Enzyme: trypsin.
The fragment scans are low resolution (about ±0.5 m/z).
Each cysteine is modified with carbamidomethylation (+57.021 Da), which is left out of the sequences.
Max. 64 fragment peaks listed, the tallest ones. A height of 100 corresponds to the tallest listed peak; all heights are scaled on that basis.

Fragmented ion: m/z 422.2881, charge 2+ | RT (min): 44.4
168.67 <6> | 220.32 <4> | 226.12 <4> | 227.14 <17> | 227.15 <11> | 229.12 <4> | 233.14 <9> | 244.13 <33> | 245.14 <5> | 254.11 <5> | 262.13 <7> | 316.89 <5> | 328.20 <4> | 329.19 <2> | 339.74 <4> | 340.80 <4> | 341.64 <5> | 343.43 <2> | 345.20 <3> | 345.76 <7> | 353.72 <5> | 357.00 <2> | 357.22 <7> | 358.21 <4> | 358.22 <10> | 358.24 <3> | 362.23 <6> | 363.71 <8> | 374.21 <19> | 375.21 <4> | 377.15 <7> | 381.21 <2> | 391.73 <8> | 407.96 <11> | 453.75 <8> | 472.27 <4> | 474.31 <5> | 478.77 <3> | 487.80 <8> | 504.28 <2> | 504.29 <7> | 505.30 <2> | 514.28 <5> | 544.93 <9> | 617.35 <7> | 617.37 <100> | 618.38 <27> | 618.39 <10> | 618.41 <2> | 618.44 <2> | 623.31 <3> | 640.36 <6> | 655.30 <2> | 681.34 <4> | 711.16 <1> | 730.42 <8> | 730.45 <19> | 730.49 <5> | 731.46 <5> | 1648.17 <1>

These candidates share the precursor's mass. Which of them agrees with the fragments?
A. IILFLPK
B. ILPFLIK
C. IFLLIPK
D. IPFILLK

Which one? A, IILFLPK. Match counts for b and y ions: 7 for A, 3 for B, 5 for C and 4 for D.

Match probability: 99%
What each peak is: y2-H2O at 226.12 | b2 at 227.14 | y2 at 244.13 | y3 at 357.22 | y4 at 504.29 | y4 iso1 at 505.30 | y5 at 617.37 | y5 iso1 at 618.38 | y6 at 730.45